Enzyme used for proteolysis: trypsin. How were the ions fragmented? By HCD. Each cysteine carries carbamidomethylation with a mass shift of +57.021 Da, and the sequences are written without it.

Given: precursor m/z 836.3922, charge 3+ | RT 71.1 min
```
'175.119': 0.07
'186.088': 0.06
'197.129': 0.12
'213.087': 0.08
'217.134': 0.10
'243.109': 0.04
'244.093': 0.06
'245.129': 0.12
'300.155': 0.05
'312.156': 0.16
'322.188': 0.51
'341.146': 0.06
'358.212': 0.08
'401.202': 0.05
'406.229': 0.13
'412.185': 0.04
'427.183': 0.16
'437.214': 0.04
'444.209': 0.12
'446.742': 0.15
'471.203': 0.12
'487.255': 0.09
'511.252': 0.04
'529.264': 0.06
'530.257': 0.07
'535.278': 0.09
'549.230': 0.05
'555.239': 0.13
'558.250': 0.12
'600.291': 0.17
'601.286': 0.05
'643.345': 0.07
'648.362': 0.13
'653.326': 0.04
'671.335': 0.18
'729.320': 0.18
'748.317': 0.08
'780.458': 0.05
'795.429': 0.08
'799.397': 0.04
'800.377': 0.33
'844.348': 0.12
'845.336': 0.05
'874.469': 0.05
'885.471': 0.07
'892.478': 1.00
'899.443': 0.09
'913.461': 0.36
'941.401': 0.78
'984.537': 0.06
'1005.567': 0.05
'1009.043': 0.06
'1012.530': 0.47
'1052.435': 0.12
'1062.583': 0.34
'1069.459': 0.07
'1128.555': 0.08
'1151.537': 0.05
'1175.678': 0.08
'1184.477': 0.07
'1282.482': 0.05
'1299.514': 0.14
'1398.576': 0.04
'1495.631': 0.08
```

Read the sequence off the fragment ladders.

The precursor has m/z 836.3922 and charge 3+, which gives a neutral mass of 2506.155 Da.

y series, C-terminal end first, starting from the mass of water plus a proton (19.018):
y1 175.119: +156.101 = R
y2 322.188: +147.069 = F
y3 437.214: +115.026 = D
y5 729.320: +292.106 = possibly E + Y (order not shown)
y6 844.348: +115.028 = D
y7 941.401: +97.053 = P
y8 1069.459: +128.058 = Q
y9 1184.477: +115.018 = D
y10 1299.514: +115.037 = D
y11 1398.576: +99.062 = V
y12 1495.631: +97.055 = P
Taking the last y ion from MH+ leaves 1011.53 = an unresolved gap

b ladder (N-terminus first), start = proton (1.007):
b(n) 558.250: +557.243 = an unresolved gap
b(n) 671.335: +113.085 = L/I
b(n) 800.377: +129.042 = E
b(n) 913.461: +113.084 = L/I
b(n) 1012.530: +99.069 = V

Sequence with mass gaps: {557.243}LELVPVDDQPD{292.106}DFR. L stands for leucine or isoleucine, which have the same mass.

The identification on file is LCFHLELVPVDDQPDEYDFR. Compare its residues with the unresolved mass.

The gap of 557.243 is LC[Carbamidomethyl]FH, calculated 557.242.
The gap of 292.106 is EY, calculated 292.106.
Calculated mass 2506.147 Da; observed 2506.155 Da.

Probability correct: 99%
Peaks accounted for:
mz,ion
941.401,y7
322.188,y2
1012.530,b8
913.461,b7
800.377,b6
671.335,b5
729.320,y5
427.183,internal-PVDD
312.156,internal-PVD
1299.514,y10
555.239,internal-PVDDQ
197.129,internal-VP
1052.435,y8-NH3
844.348,y6
558.250,b4
471.203,y7(2+)
213.087,internal-PD
748.317,y12(2+)
1495.631,y12
530.257,a4
175.119,y1
1069.459,y8
1184.477,y9
885.471,a7
341.146,internal-DQP
984.537,a8
244.093,internal-DQ
1282.482,y10-NH3
1398.576,y11
437.214,y3
653.326,b5-H2O